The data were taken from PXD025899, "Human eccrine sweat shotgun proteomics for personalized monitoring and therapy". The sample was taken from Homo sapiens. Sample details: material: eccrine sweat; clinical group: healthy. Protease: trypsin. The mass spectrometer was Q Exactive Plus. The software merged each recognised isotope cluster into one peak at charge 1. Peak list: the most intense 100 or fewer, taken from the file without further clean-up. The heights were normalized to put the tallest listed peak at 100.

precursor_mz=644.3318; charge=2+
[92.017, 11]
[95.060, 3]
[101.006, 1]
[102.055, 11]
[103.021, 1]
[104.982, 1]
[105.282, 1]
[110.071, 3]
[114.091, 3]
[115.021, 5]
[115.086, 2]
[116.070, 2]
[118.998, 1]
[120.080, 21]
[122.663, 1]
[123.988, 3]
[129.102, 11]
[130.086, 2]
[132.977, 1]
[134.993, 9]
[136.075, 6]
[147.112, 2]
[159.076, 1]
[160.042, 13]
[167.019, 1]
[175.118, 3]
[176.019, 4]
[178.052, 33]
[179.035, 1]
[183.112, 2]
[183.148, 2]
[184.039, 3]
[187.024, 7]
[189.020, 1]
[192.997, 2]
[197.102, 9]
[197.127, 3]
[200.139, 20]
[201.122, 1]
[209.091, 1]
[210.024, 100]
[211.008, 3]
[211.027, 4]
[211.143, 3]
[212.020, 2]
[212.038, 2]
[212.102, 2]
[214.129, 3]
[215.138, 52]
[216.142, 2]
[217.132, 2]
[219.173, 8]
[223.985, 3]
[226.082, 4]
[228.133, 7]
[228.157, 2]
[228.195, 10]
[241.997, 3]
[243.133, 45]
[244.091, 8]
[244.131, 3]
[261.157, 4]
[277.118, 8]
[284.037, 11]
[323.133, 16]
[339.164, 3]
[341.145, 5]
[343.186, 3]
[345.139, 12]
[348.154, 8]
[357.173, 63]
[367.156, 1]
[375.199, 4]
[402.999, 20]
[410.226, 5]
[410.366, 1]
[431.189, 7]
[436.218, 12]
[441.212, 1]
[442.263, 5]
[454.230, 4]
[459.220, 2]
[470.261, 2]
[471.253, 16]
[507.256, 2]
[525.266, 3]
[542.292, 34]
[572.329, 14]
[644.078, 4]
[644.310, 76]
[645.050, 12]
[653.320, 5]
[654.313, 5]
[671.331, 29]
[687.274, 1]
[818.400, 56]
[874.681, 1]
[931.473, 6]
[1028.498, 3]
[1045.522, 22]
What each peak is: {"147.112": "y(1)", "261.157": "y(2)", "471.253": "y(4)", "542.292": "y(5)", "671.331": "y(6)", "818.400": "y(7)", "931.473": "y(8)", "1045.522": "y(9)", "243.133": "b(2)", "357.173": "b(3)", "470.261": "b(4)", "129.102": "y(1)-H2O", "130.086": "y(1)-NH3", "244.131": "y(2)-NH3", "341.145": "y(3)-NH3", "454.230": "y(4)-NH3", "525.266": "y(5)-NH3", "653.320": "y(6)-H2O", "654.313": "y(6)-NH3", "1028.498": "y(9)-NH3", "339.164": "b(3)-H2O", "215.138": "a(2)", "442.263": "a(4)", "200.139": "int(NL-CO)", "226.082": "int(EN-H2O)", "228.133": "int(NL)", "244.091": "int(EN)", "277.118": "int(FE)", "348.154": "int(FEA)", "375.199": "int(NLF)", "102.055": "Imm-E", "120.080": "Imm-F", "216.142": "a(2) isotope"}
Suggested sequence: LENLFEALN(-nh3)NK (weak, 55%); or LENLFEALNN(-nh3)K (very weak, 15%)
Same sequence; the site is what is uncertain.
Measured neutral mass: 1286.649 Da